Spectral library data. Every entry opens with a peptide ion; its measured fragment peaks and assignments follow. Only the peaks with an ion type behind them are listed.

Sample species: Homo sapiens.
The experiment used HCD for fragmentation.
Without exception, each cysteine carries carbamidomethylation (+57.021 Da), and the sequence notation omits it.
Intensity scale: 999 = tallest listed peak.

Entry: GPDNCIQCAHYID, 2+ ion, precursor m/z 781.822
110.07 = 750 "imm(H)";
127.09 = 631 "a2";
136.08 = 357 "imm(Y)";
155.08 = 570 "b2";
209.10 = 117 "int(AH)";
213.09 = 369 "int(PD)";
249.16 = 451 "int(YI-CO)";
270.11 = 654 "b3";
275.08 = 246 "int(NC)";
277.16 = 219 "int(YI)";
301.13 = 437 "int(HY)";
367.12 = 115 "b4-NH3";
369.13 = 468 "int(CAH)";
372.17 = 152 "int(AHY)";
384.15 = 999 "b4";
497.19 = 144 "int(QCAH)";
527.16 = 571 "b5-NH3";
544.18 = 382 "b5";
547.25 = 719 "y4";
568.72 = 140 "b10-NH3^2";
577.23 = 706 "b10^2";
618.29 = 325 "y5";
640.24 = 263 "b6-NH3";
658.76 = 449 "b11^2";
778.32 = 607 "y6";
888.36 = 374 "y7-H2O";
889.36 = 614 "y7-NH3";
906.38 = 667 "y7";
1016.39 = 140 "b9";
1019.46 = 841 "y8";
1153.46 = 273 "b10";
1179.48 = 322 "y9";
1293.52 = 117 "y10";
1316.53 = 111 "b11";
1408.54 = 276 "y11"
Match probability: 99%

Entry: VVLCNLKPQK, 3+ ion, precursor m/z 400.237
84.08 = 110 "imm(K-NH3)";
86.10 = 793 "imm(L/I)";
129.10 = 346 "y1-H2O";
133.04 = 112 "imm(C(cam))";
147.11 = 119 "y1";
171.15 = 999 "a2";
185.16 = 256 "int(VL-CO)";
199.14 = 263 "b2";
213.16 = 65 "int(VL)";
226.12 = 60 "int(PQ)";
274.12 = 264 "int(LC)";
275.08 = 63 "int(CN)";
372.22 = 585 "y3";
388.16 = 203 "int(LCN)";
444.24 = 584 "y7^2";
500.32 = 100 "y4";
500.78 = 489 "y8^2";
550.32 = 197 "y9^2";
727.44 = 355 "y6";
887.47 = 318 "y7"
Match probability: 99%